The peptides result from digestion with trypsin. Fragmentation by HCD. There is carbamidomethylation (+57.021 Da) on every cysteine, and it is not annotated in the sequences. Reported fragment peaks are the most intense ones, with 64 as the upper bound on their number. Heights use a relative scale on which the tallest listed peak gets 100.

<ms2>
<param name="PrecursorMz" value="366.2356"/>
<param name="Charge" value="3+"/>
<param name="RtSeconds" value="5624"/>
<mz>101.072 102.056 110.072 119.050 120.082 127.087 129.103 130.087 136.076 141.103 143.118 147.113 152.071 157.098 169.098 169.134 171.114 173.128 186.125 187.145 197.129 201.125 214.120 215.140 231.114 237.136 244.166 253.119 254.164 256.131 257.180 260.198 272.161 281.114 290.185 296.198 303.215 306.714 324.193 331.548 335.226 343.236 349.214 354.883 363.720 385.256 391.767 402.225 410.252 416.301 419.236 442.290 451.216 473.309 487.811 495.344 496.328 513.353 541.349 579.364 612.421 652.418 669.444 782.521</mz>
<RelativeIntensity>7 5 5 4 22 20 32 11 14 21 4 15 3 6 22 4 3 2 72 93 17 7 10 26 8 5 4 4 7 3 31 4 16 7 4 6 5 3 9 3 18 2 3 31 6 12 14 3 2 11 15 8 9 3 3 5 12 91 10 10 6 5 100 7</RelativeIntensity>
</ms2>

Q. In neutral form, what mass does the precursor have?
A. The value is 1095.685 Da, the product of (m/z − 1.00728) and 3.

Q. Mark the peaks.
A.
- y1 +K, 147.113
- y2 +L, 260.198
- y3 +R, 416.301
- y4 +P, 513.353
- y4 2+, 257.180
- y5 +V, 612.421
- y5 2+, 306.714
- y6 +G, 669.444
- y6 2+, 335.226
- y7 +L, 782.521
- y7 2+, 391.767
- y8 2+ +T, 442.290
- b2 +NV, 214.120
- y1-H2O, 129.103
- y1-NH3, 130.087
- y4-H2O, 495.344
- y4-NH3, 496.328
- y6-NH3, 652.418
- a2, 186.125
- int(LG-CO), 143.118
- int(GV), 157.098
- int(VP-CO), 169.134
- int(LG), 171.114
- int(VT-CO), 173.128
- int(TL-CO), 187.145
- int(VP), 197.129
- int(VT), 201.125
- int(TL), 215.140
- int(PR), 254.164
- int(TLG), 272.161
- int(GVPR), 410.252

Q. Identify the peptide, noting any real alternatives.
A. NVTLGVPRLK
P(correct): 0.99

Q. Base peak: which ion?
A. That's y6 at m/z 669.444, in other words the last 6 residues (GVPRLK), charge 1+.

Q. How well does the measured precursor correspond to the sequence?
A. +7.8 ppm, based on a calculated m/z of 366.2328.

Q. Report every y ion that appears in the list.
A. y1, y2, y3, y4, y5, y6, y7 and y8.

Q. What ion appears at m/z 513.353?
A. The ion y4 gives the peak at m/z 513.353; it corresponds to the last 4 residues (PRLK), charge 1+.